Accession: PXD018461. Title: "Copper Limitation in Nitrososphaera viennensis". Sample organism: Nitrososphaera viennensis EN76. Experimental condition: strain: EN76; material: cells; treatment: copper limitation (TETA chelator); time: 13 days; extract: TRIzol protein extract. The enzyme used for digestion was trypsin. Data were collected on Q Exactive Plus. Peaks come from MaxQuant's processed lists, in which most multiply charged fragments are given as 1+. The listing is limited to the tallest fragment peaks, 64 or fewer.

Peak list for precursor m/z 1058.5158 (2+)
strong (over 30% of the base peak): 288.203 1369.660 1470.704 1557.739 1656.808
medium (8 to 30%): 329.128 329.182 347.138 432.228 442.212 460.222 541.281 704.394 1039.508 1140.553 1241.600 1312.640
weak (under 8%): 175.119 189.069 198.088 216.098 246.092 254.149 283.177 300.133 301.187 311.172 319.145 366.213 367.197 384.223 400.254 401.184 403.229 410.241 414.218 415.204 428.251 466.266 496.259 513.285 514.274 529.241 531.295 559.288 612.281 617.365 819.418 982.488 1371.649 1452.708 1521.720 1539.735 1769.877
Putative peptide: MGGTLVSTGATTGYDSTIDLR
Match confidence: 99%
Could also be: none
PTMs: none | Chemical formula: C88H146N24O34S | Theoretical neutral mass: 2115.0154 Da | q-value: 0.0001 | From protein: Putative NAD-dependent alcohol dehydrogenase (NVIE_018980, A0A060HSL0) | Residues: 278-298 | Taxon: Nitrososphaera viennensis | Neutral mass: 2115.017 Da | Residues the ladder does not order: M1-G2, T17-I18
Fragment annotation: 175.12: y1, 189.07: b2, 198.09: GGT-18 internal, 216.10: GGT internal, 246.09: b3, 288.20: y2, 319.15: a4, 329.13: b4-18, 329.18: GGTL internal, 347.14: b4, 403.23: y3, 432.23: a5, 442.21: b5-18, 460.22: b5, 531.30: a6, 541.28: b6-18, 559.29: b6, 617.37: y5, 704.39: y6, 819.42: y7, 982.49: y8, 1039.51: y9, 1140.55: y10, 1241.60: y11, 1312.64: y12, 1369.66: y13, 1452.71: y14-18, 1470.70: y14, 1539.74: y15-18, 1557.74: y15, 1656.81: y16, 1769.88: y17